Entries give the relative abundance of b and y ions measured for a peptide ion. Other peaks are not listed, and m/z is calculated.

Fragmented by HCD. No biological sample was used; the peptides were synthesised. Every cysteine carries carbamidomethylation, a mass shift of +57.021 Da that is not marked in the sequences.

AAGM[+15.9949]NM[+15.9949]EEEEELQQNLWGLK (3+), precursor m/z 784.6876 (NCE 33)
1. mz=147.113 int=64 = y1
2. mz=200.103 int=14 = b3
3. mz=260.197 int=11 = y2
4. mz=317.218 int=67 = y3
5. mz=503.298 int=100 = y4
6. mz=608.217 int=12 = b6
7. mz=616.382 int=28 = y5
8. mz=730.425 int=36 = y6
9. mz=858.483 int=56 = y7
10. mz=986.542 int=41 = y8
11. mz=995.344 int=18 = b9
12. mz=1124.387 int=19 = b10
13. mz=1253.430 int=25 = b11

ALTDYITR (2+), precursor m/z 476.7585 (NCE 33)
1. mz=175.119 int=30 = y1
2. mz=185.128 int=22 = b2
3. mz=276.167 int=11 = y2
4. mz=286.176 int=2 = b3
5. mz=389.251 int=17 = y3
6. mz=552.314 int=65 = y4
7. mz=667.341 int=32 = y5
8. mz=768.389 int=100 = y6
9. mz=881.473 int=3 = y7

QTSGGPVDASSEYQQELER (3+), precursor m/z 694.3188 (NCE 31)
1. mz=175.119 int=100 = y1
2. mz=209.126 int=3 = y3 2+
3. mz=230.114 int=45 = b2
4. mz=304.162 int=36 = y2
5. mz=374.167 int=7 = b4
6. mz=401.706 int=13 = y6 2+
7. mz=417.246 int=25 = y3
8. mz=431.188 int=25 = b5
9. mz=483.238 int=9 = y7 2+
10. mz=528.241 int=7 = b6
11. mz=546.288 int=32 = y4
12. mz=627.310 int=18 = b7
13. mz=634.791 int=5 = y10 2+
14. mz=670.310 int=6 = y11 2+
15. mz=674.347 int=68 = y5
16. mz=742.337 int=29 = b8
17. mz=777.358 int=2 = y13 2+
18. mz=802.405 int=61 = y6
19. mz=813.374 int=13 = b9
20. mz=900.406 int=69 = b10
21. mz=965.469 int=71 = y7
22. mz=1094.511 int=25 = y8
23. mz=1116.480 int=5 = b12
24. mz=1181.543 int=16 = y9
25. mz=1268.575 int=14 = y10
26. mz=1339.612 int=2 = y11
27. mz=1454.639 int=5 = y12

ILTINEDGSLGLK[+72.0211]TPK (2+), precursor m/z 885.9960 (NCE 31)
1. mz=147.113 int=38 = y1
2. mz=227.175 int=92 = b2
3. mz=244.166 int=100 = y2
4. mz=328.223 int=76 = b3
5. mz=345.213 int=41 = y3
6. mz=441.307 int=2 = b4
7. mz=545.329 int=19 = y4
8. mz=658.413 int=21 = y5
9. mz=715.435 int=16 = y6
10. mz=828.519 int=20 = y7
11. mz=829.454 int=6 = y15 2+
12. mz=856.441 int=29 = b8
13. mz=915.551 int=13 = y8
14. mz=972.572 int=10 = y9
15. mz=1087.599 int=25 = y10
16. mz=1113.579 int=2 = b11
17. mz=1216.642 int=30 = y11
18. mz=1330.685 int=38 = y12
19. mz=1443.769 int=7 = y13
20. mz=1544.817 int=7 = y14

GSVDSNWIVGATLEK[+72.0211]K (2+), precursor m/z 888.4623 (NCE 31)
1. mz=145.061 int=8 = b2
2. mz=147.113 int=90 = y1
3. mz=244.129 int=17 = b3
4. mz=347.229 int=100 = y2
5. mz=359.156 int=22 = b4
6. mz=476.271 int=42 = y3
7. mz=560.231 int=8 = b6
8. mz=690.403 int=21 = y5
9. mz=709.388 int=26 = y12 2+
10. mz=746.310 int=19 = b7
11. mz=818.462 int=93 = y7
12. mz=917.530 int=91 = y8
13. mz=1015.484 int=7 = b10
14. mz=1030.614 int=94 = y9
15. mz=1086.521 int=14 = b11
16. mz=1216.694 int=48 = y10
17. mz=1417.769 int=6 = y12
18. mz=1532.796 int=3 = y13

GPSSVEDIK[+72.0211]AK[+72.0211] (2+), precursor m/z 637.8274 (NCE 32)
1. mz=155.081 int=95 = b2
2. mz=242.114 int=70 = b3
3. mz=329.146 int=21 = b4
4. mz=428.214 int=8 = b5
5. mz=490.287 int=73 = y3
6. mz=517.274 int=1 = y8 2+
7. mz=557.257 int=1 = b6
8. mz=603.371 int=24 = y4
9. mz=609.317 int=45 = y10 2+
10. mz=672.284 int=10 = b7
11. mz=718.398 int=32 = y5
12. mz=785.368 int=3 = b8
13. mz=847.441 int=100 = y6
14. mz=946.509 int=57 = y7
15. mz=1033.541 int=60 = y8
16. mz=1120.573 int=68 = y9

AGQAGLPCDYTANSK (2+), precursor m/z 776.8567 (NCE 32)
1. mz=129.066 int=18 = b2
2. mz=147.113 int=6 = y1
3. mz=234.145 int=4 = y2
4. mz=257.124 int=41 = b3
5. mz=328.162 int=10 = b4
6. mz=348.188 int=5 = y3
7. mz=385.183 int=17 = b5
8. mz=419.225 int=12 = y4
9. mz=498.267 int=13 = b6
10. mz=520.273 int=14 = y5
11. mz=528.227 int=5 = y9 2+
12. mz=595.320 int=1 = b7
13. mz=683.336 int=4 = y6
14. mz=755.350 int=1 = b8
15. mz=798.363 int=7 = y7
16. mz=958.393 int=1 = y8
17. mz=1055.446 int=100 = y9
18. mz=1168.530 int=8 = y10
19. mz=1225.552 int=16 = y11
20. mz=1296.589 int=12 = y12